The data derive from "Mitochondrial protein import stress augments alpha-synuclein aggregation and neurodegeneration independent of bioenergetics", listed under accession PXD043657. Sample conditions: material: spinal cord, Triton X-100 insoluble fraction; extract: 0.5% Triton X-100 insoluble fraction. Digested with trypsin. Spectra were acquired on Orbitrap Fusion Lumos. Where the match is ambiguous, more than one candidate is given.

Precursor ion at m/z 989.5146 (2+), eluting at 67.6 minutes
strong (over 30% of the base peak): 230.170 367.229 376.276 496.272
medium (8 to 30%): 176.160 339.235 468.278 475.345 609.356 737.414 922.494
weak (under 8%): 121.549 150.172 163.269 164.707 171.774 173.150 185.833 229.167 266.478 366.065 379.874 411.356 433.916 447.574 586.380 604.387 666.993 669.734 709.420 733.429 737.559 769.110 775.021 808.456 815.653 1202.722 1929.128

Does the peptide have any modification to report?
Yes, list a TMT 6/10/11-plex tag on the N-terminus, carbamidomethylation on C7 and a TMT 6/10/11-plex tag on K12.

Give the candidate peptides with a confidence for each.
- (+229.16)-HELQANC(+57.02)YEEVK(+229.16) (confidence 99%)

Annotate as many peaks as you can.
376.276,y1
475.345,y2
604.387,y3
733.429,y4
367.229,b1
496.272,b2
609.356,b3
737.414,b4
808.456,b5
922.494,b6
586.380,y3-18
339.235,a1
468.278,a2
709.420,a4
230.170,tag ion

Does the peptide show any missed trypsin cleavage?
No missed sites.

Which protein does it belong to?
Cofilin-1 (Cfl1, P18760), residues 133 to 144.